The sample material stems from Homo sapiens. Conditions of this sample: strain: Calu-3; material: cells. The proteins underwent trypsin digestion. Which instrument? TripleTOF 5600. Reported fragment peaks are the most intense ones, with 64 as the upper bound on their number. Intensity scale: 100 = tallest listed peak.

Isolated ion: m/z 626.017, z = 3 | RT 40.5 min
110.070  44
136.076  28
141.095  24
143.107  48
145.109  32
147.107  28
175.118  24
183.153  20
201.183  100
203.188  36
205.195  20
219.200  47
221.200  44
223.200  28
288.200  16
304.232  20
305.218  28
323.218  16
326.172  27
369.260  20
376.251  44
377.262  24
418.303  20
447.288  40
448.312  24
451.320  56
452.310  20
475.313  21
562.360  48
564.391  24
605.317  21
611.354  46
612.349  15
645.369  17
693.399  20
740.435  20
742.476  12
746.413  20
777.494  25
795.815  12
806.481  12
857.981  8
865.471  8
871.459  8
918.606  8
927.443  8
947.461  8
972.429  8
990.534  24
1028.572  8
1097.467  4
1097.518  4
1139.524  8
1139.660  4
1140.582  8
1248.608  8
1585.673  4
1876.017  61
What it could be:
1. (itraq8)-K(itraq8)C(mmts)PFTGNVSIR [good, 90%]
Modified residues: an iTRAQ 8-plex tag on the N-terminus, an iTRAQ 8-plex tag on K1 and methylthio (MMTS) blocking on C2; Molecular formula: C68[13C]14H138N22[15N]2O21S2; Theoretical neutral mass: 1875.0320 Da; Explained intensity: 9%; Bond coverage: 6 of 10; Protein's organism: Homo sapiens; Precursor neutral mass: 1875.029 Da; Order not shown by the fragments: P3-F4, G6-S9
Ion assignments: 990.534 y9, 175.118 y1, 369.260 b1++, 746.413 y7, 645.369 y6, 288.200 y2, 1139.524 y10